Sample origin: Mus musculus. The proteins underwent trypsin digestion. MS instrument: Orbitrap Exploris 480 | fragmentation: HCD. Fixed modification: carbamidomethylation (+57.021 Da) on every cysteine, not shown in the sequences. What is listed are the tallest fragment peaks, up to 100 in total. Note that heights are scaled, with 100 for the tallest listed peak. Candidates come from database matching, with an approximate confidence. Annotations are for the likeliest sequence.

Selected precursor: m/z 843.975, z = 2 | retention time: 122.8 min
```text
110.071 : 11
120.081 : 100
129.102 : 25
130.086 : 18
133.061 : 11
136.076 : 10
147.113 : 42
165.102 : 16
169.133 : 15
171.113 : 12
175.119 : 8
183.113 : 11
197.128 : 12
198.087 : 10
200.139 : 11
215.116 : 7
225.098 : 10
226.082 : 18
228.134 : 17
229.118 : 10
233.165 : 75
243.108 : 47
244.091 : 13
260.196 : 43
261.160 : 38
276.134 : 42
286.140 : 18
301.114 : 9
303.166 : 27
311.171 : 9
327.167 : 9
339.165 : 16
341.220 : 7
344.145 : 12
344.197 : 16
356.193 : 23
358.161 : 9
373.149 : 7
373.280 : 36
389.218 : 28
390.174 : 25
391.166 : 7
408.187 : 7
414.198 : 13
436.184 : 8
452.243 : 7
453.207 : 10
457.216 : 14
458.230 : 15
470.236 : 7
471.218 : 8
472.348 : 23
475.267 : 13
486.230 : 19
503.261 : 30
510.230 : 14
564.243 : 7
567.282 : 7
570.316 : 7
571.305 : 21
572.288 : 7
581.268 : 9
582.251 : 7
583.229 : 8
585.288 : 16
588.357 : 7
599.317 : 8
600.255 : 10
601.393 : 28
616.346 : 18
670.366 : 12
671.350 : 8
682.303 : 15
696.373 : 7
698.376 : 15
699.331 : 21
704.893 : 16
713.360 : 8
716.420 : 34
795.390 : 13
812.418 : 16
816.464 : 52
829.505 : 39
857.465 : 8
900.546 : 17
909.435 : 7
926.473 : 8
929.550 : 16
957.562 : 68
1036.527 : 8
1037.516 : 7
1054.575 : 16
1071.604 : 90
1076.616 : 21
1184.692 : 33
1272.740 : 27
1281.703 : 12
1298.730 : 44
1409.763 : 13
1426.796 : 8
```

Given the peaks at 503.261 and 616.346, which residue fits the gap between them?
Here the gap is 113.085, a match for leucine or isoleucine (L/I) with its residue mass of 113.084.

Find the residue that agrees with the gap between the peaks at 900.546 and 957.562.
Gap 57.016: glycine (G), residue mass 57.021.

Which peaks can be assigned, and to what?
147.113 -> y(1)+ +K | 260.196 -> y(2)+ +L | 373.280 -> y(3)+ +I | 472.348 -> y(4)+ +V | 601.393 -> y(5)+ +E | 716.420 -> y(6)+ +D | 829.505 -> y(7)+ +L | 900.546 -> y(8)+ +A | 957.562 -> y(9)+ +G | 1071.604 -> y(10)+ +N | 1184.692 -> y(11)+ +L | 1298.730 -> y(12)+ +N | 1426.796 -> y(13)+ +Q | 261.160 -> b(2)+ +IF | 389.218 -> b(3)+ +Q | 503.261 -> b(4)+ +N | 616.346 -> b(5)+ +L | 129.102 -> y(1)-H2O+ | 130.086 -> y(1)-NH3+ | 1054.575 -> y(10)-NH3+ | 1281.703 -> y(12)-NH3+ | 704.893 -> y(13)-H2O++ | 486.230 -> b(4)-NH3+ | 599.317 -> b(5)-NH3+ | 713.360 -> b(6)-NH3+ | 233.165 -> a(2)+ | 475.267 -> a(4)+ | 200.139 -> int. NL-CO | 215.116 -> int. QN-CO | 228.134 -> int. NL | 229.118 -> int. LD | 243.108 -> int. QN | 276.134 -> int. FQ | 344.145 -> int. DEV | 356.193 -> int. QNL | 358.161 -> int. LDE | 390.174 -> int. FQN | 470.236 -> int. QNLN | 120.081 -> imm F

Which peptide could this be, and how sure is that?
- IFQNLNGALDEVILK (99%)

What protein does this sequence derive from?
Multifunctional procollagen lysine hydroxylase and glycosyltransferase LH3 (Plod3, Q9R0E1), residues 221 to 235.